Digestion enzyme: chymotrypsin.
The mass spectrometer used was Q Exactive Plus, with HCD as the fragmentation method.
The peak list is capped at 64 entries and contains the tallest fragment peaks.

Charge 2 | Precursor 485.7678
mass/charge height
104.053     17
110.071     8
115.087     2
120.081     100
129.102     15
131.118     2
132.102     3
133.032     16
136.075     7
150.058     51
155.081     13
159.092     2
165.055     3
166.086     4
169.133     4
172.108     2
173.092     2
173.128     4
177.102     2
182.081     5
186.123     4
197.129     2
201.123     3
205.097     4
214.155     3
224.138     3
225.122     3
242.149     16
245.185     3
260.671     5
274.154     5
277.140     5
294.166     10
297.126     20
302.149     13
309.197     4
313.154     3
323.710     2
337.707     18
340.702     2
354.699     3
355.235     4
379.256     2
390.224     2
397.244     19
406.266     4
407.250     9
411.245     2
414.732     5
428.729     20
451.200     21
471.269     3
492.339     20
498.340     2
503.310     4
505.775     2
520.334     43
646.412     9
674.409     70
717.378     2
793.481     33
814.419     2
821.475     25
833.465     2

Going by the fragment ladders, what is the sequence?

With a charge of 2+, the precursor at m/z 485.7678 amounts to 969.521 Da as a neutral molecule.

Take water plus a proton (19.018) as the start and read the y series from the C-terminus:
y1 150.058: +131.040 = M
y2 297.126: +147.068 = F
y4 451.200: +154.074 = perhaps G + P (order unknown)
y(n) 833.465: +382.265 = an open gap
Gap between the last y ion and the whole peptide (MH+): 137.06 = H

b-ion ladder, read starting at the N-terminus, from a single proton (1.007):
b2 294.166: +293.159 = perhaps H + R (order unknown)
b3 407.250: +113.084 = L/I
b4 520.334: +113.084 = L/I
b6 674.409: +154.075 = perhaps G + P (order unknown)
b7 821.475: +147.066 = F
Last b ion to whole peptide (MH+, less water): 131.04 = M

Across the two ladders, b 294.166 to the complement of y 833.465: 156.10 = R

Together the steps give HRLL<154.075>FM, with each open stretch written as its mass. L stands for leucine or isoleucine, which have the same mass.

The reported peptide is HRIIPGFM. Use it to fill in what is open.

PG accounts for the 154.075 gap (calc. 154.074).
The whole peptide comes to 969.522 Da, against 969.521 measured.

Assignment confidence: confident
Interpreted peaks:
150.058 → y(1)
297.126 → y(2)
451.200 → y(4)
833.465 → y(7)
294.166 → b(2)
407.250 → b(3)
520.334 → b(4)
260.671 → b(4)++
309.197 → b(5)++
674.409 → b(6)
337.707 → b(6)++
821.475 → b(7)
411.245 → b(7)++
277.140 → b(2)-NH3
390.224 → b(3)-NH3
503.310 → b(4)-NH3
379.256 → a(3)
492.339 → a(4)
646.412 → a(6)
793.481 → a(7)
155.081 → internal PG
177.102 → internal GF-CO
205.097 → internal GF
302.149 → internal PGF
104.053 → immonium M
110.071 → immonium H
120.081 → immonium F